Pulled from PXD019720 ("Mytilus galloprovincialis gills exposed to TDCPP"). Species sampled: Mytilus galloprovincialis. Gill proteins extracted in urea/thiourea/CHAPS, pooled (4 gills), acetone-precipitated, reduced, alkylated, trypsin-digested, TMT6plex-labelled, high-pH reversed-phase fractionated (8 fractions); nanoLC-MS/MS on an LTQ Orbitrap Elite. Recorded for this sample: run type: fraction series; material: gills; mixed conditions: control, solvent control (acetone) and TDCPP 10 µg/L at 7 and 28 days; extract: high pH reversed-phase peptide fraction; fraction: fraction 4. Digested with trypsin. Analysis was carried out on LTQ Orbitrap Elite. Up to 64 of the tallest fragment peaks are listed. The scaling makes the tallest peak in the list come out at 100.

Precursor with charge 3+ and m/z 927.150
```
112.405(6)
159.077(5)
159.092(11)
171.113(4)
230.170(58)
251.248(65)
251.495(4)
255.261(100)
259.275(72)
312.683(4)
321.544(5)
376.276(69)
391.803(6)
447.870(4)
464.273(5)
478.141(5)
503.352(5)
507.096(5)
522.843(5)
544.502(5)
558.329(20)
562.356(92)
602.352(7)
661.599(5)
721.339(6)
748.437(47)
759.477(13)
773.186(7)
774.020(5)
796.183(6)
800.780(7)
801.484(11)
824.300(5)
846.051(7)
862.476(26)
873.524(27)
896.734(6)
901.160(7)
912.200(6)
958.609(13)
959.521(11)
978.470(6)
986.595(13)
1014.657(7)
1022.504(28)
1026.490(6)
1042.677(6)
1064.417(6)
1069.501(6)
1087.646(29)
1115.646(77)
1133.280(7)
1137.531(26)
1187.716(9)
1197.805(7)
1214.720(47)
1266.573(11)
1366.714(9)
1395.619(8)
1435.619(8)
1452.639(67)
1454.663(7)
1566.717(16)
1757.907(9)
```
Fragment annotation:
159.092,imm W
171.113,int(IG)
230.170,intact tag
376.276,y_1+
558.329,b_6++
562.356,y_2+
748.437,y_3+
759.477,b_3+
862.476,y_4+
873.524,b_4+
958.609,a_5+
986.595,b_5+
1022.504,y_5+
1087.646,a_6+
1115.646,b_6+
1137.531,y_6+
1214.720,b_7+
1266.573,y_7+
1395.619,y_8+
1435.619,y_9-NH3+
1452.639,y_9+
1757.907,b_12+
Peptide: [+229.1629]-K[+229.1629]GDNIEVIGEEDC[+57.0215]NWWK[+229.1629]
ID confidence: 0.99
Chemical formula: C115[13C]12H194N27[15N]3O37S
Calculated monoisotopic mass: 2778.4256 Da
Backbone bonds with an ion: 14 of 16
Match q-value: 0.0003
Protein: Growth factor receptor-binding protein 2 (MGAL_10B069296, A0A8B6FJI3)
Residues: 184-200
Measured neutral mass: 2778.428 Da